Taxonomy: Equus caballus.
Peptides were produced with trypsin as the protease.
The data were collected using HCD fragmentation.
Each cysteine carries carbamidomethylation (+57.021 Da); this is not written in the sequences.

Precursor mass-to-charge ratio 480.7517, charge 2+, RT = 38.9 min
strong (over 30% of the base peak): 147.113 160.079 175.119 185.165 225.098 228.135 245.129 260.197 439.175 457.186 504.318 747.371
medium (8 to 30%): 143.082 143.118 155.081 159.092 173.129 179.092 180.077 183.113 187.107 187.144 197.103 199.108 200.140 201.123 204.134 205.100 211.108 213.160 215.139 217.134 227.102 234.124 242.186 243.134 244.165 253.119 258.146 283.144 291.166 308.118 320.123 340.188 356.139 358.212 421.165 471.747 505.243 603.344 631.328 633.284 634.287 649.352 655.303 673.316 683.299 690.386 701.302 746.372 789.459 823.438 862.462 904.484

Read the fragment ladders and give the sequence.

With m/z 480.7517 and charge 2+, the precursor has a neutral mass of 959.489 Da.

For the y series, read from the C-terminus and start from water plus a proton (19.018):
y1 147.113: +128.095 = K
y2 260.197: +113.084 = L/I
y4 504.318: +244.121 = maybe F + P, or L/I + M; order not shown
y? 823.438: +319.120 = a gap of unknown composition
Final y -> MH+: 137.06 = H

b series (read from the N-terminus; start 1.007, a proton):
b2 225.098: +224.091 = maybe H + S; order not shown
b3 356.139: +131.041 = M
b4 457.186: +101.047 = T
b6 701.302: +244.116 = maybe F + P, or L/I + M; order not shown
The whole peptide (MH+ - H2O) lies 241.18 above the last b ion, matching maybe K + L/I; order not shown

Joining the ladders at b 225.098 and y 823.438: 87.03 = S

Reading, N- to C-terminus: HSMT{244.116}LK (unresolved stretches are given as masses). L stands for leucine or isoleucine, which have the same mass.

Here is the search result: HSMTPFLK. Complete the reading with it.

PF weighs 244.121, for the gap of 244.116.
Total: 959.490 Da calculated, 959.489 Da from the precursor.

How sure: firm, 99%
Matched peaks:
147.113: y1
197.103: a2
225.098: b2
242.186: y2-18
260.197: y2
356.139: b3
358.212: PFL internal
439.175: b4-18
457.186: b4
471.747: parent-18^2
504.318: y4
673.316: a6
683.299: b6-18
701.302: b6
823.438: y7